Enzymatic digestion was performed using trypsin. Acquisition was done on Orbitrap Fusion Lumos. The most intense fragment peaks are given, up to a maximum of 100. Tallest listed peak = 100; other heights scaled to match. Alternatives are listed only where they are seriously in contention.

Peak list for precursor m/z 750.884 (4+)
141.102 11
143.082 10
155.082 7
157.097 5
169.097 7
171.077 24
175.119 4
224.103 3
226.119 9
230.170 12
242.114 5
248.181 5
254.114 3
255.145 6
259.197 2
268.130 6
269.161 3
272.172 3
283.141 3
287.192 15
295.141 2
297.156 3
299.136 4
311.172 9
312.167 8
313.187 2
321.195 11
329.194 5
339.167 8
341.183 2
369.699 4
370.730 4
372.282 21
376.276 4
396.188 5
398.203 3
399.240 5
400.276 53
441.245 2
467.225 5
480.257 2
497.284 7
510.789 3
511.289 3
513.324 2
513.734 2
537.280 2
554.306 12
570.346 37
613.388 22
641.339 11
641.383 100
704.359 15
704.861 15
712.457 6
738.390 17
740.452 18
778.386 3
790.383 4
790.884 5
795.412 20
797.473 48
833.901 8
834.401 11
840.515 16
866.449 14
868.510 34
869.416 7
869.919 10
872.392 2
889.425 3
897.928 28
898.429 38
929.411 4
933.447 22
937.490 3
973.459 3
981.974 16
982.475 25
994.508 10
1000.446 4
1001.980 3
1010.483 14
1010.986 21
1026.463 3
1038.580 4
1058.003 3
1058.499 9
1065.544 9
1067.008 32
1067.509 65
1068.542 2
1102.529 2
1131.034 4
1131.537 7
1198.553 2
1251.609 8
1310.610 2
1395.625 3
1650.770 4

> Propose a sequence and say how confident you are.
[TMT6plex]-GIP[Oxidation]GAVGAP[Oxidation]GPAGASGDRGEAGAAGPSGPAGPR - good, 90%

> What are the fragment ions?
[(175.119, "y(1)"), (272.172, "y(2)"), (329.194, "y(3)"), (497.284, "y(5)"), (554.306, "y(6)"), (641.339, "y(7)"), (738.390, "y(8)"), (369.699, "y(8)++"), (795.412, "y(9)"), (866.449, "y(10)"), (937.490, "y(11)"), (994.508, "y(12)"), (1065.544, "y(13)"), (1251.609, "y(15)"), (704.359, "y(16)++"), (790.383, "y(18)++"), (833.901, "y(19)++"), (869.416, "y(20)++"), (897.928, "y(21)++"), (933.447, "y(22)++"), (981.974, "y(23)++"), (1010.483, "y(24)++"), (1067.008, "y(25)++"), (1102.529, "y(26)++"), (1131.034, "y(27)++"), (287.192, "b(1)"), (400.276, "b(2)"), (513.324, "b(3)"), (570.346, "b(4)"), (641.383, "b(5)"), (740.452, "b(6)"), (797.473, "b(7)"), (868.510, "b(8)"), (1038.580, "b(10)"), (255.145, "y(2)-NH3"), (312.167, "y(3)-NH3"), (480.257, "y(5)-NH3"), (537.280, "y(6)-NH3"), (778.386, "y(9)-NH3"), (973.459, "y(23)-NH3++"), (1001.980, "y(24)-NH3++"), (1058.003, "y(25)-H2O++"), (1058.499, "y(25)-NH3++"), (259.197, "a(1)"), (372.282, "a(2)"), (613.388, "a(5)"), (712.457, "a(6)"), (840.515, "a(8)"), (141.102, "PA-CO internal"), (143.082, "AA internal"), (155.082, "GP internal"), (157.097, "VG internal"), (169.097, "PA internal"), (171.077, "P[Oxidation]G internal"), (226.119, "GPA internal"), (242.114, "P[Oxidation]GA internal"), (268.130, "P[Oxidation]GP internal"), (283.141, "GPAG internal"), (297.156, "PAGA internal"), (299.136, "GAP[Oxidation]G internal"), (339.167, "AP[Oxidation]GP internal"), (341.183, "P[Oxidation]GAV internal"), (396.188, "P[Oxidation]GPAG internal"), (398.203, "P[Oxidation]GAVG internal"), (467.225, "P[Oxidation]GPAGA internal"), (230.170, "tag ion"), (704.861, "y(16)++ 13C"), (790.884, "y(18)++ 13C"), (834.401, "y(19)++ 13C"), (869.919, "y(20)++ 13C"), (898.429, "y(21)++ 13C"), (982.475, "y(23)++ 13C"), (1010.986, "y(24)++ 13C"), (1067.509, "y(25)++ 13C"), (1131.537, "y(27)++ 13C")]